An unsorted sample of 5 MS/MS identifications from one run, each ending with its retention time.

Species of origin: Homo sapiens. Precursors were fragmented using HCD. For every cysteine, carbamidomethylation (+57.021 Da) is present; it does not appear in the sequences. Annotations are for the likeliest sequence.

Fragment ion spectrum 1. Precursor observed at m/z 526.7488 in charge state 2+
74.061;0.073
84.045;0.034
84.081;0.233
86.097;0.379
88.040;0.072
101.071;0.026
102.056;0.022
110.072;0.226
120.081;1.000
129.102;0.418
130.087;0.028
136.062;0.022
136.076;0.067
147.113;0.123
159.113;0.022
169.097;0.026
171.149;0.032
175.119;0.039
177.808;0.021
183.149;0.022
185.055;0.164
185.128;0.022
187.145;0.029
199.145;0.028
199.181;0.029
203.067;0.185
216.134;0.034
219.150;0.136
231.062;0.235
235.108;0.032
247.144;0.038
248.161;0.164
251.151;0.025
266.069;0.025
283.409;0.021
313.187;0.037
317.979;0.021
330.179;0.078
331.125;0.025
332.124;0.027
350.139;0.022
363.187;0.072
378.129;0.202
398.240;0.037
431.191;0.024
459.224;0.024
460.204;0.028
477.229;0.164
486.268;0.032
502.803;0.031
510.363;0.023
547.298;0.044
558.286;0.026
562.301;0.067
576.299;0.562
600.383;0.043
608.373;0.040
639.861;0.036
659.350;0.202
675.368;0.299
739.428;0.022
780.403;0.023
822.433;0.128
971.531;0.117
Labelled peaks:
74.061	Imm-T
84.081	Imm-K-NH3
88.040	a1
120.081	Imm-F
129.102	y1-H2O
130.087	y1-NH3
147.113	y1
171.149	internal-VV-CO
199.145	internal-VV
203.067	a2
219.150	internal-FV-CO
231.062	b2
247.144	internal-FV
248.161	y2
313.187	internal-VVN
331.125	internal-NDT
350.139	a3
363.187	y3
378.129	b3
459.224	y4-H2O
460.204	y4-NH3
477.229	y4
558.286	y5-H2O
576.299	y5
675.368	y6
822.433	y7
Top hit: DDFVVNDTK (firm)
Recorded at 20.3 min

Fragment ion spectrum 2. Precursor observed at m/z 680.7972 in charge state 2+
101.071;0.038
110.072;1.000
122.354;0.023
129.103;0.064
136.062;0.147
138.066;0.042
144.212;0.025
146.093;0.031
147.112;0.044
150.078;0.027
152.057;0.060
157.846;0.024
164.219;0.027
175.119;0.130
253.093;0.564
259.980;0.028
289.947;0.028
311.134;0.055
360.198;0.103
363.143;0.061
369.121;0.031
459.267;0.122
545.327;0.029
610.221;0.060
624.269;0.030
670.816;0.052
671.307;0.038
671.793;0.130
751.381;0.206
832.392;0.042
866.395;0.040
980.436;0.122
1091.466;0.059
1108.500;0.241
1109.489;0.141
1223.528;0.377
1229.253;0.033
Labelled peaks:
101.071	Imm-Q
110.072	Imm-H
175.119	y1
253.093	b2
360.198	y3
363.143	b3-H2O
459.267	y4
610.221	b5
671.793	precursor-H2O^2
866.395	y7
980.436	y8
1091.466	y9-NH3
1108.500	y9
1223.528	y10
Top hit: HDQNDYEVGQR (firm)
Recorded at 12.7 min

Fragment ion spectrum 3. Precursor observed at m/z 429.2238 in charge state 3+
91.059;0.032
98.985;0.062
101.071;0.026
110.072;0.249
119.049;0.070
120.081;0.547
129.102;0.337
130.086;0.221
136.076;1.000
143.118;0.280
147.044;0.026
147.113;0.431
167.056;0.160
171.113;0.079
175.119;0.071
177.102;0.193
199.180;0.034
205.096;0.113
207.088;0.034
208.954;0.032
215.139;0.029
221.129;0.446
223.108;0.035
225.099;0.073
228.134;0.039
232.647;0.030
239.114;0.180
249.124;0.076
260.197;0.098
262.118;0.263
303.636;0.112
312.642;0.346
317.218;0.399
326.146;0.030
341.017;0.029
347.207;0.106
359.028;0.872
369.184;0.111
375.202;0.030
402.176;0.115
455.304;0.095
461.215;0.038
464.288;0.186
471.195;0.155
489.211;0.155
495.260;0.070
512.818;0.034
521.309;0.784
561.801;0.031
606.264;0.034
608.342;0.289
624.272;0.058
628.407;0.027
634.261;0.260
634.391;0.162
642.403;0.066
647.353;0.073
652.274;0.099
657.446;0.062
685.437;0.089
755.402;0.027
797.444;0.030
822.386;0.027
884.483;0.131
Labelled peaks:
110.072	Imm-H
120.081	Imm-F
129.102	y1-H2O
130.086	y1-NH3
136.076	Imm-Y
143.118	internal-LG-CO
147.113	y1
171.113	internal-LG
177.102	internal-GF-CO
205.096	internal-GF
207.088	internal-HS-H2O
225.099	internal-HS
232.647	y4^2
239.114	internal-TH
260.197	y2
262.118	internal-GFG
317.218	y3
326.146	internal-THS
375.202	internal-LGFG
402.176	b3
461.215	a4
464.288	y4
471.195	b4-H2O
489.211	b4
521.309	y5
561.801	y10^2
634.261	b5-H2O
634.391	y6
652.274	b5
822.386	b7
884.483	y8
Top hit: YTHSYLGFGLK (firm)
Recorded at 29.1 min

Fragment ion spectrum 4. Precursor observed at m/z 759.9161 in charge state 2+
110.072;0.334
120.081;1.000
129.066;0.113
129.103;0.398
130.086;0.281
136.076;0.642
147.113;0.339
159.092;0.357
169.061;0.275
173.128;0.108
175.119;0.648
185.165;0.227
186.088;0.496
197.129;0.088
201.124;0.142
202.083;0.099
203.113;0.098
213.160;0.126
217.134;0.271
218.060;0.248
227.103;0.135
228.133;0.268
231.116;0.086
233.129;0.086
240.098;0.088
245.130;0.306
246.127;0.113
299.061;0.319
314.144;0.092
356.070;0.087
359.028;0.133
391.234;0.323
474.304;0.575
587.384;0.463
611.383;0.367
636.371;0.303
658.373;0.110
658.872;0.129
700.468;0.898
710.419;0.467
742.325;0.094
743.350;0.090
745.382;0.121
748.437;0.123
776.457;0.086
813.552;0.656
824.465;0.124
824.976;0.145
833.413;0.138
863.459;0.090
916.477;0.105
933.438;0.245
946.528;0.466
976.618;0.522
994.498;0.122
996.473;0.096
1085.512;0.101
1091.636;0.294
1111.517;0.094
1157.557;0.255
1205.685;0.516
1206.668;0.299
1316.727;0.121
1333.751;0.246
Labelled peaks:
136.076	Imm-Y
169.061	b2-NH3
175.119	y1
186.088	b2
314.144	b3
474.304	y4
587.384	y5
658.373	y11-H2O^2
658.872	y11-NH3^2
700.468	y6
813.552	y7
976.618	y8
1091.636	y9
1205.685	y10
1316.727	y11-NH3
1333.751	y11
Top hit: GQQNDYILLSLVR (firm)
Recorded at 44.9 min

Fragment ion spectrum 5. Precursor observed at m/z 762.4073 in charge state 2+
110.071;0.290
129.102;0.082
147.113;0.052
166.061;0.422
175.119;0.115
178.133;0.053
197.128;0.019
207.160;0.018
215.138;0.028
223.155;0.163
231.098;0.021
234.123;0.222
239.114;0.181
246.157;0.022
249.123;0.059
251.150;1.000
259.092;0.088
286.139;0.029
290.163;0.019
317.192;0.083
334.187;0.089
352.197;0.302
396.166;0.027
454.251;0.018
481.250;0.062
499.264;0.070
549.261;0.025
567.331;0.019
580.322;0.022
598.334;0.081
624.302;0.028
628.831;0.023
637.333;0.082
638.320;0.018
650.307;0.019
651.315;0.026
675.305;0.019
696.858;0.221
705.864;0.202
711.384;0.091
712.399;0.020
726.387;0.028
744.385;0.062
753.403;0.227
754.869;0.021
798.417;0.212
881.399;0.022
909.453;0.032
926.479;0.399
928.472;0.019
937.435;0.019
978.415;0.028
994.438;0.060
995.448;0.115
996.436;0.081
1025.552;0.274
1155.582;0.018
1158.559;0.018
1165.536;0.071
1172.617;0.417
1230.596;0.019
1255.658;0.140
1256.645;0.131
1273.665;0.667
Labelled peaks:
110.071	Imm-H
175.119	y1
223.155	a2
239.114	internal-HT
246.157	y2
249.123	internal-TF
251.150	b2
317.192	y3
334.187	b3-H2O
352.197	b3
481.250	b4-H2O
499.264	b4
567.331	y5
580.322	b5-H2O
598.334	b5
637.333	y12^2
696.858	y13-H2O^2
705.864	y13^2
711.384	y7
726.387	b6
753.403	precursor-H2O^2
798.417	y8
909.453	y9-NH3
926.479	y9
1025.552	y10
1155.582	y11-NH3
1172.617	y11
1255.658	y12-H2O
1256.645	y12-NH3
1273.665	y12
Top hit: IHTFVQSGSHLAAR (firm)
Recorded at 18.3 min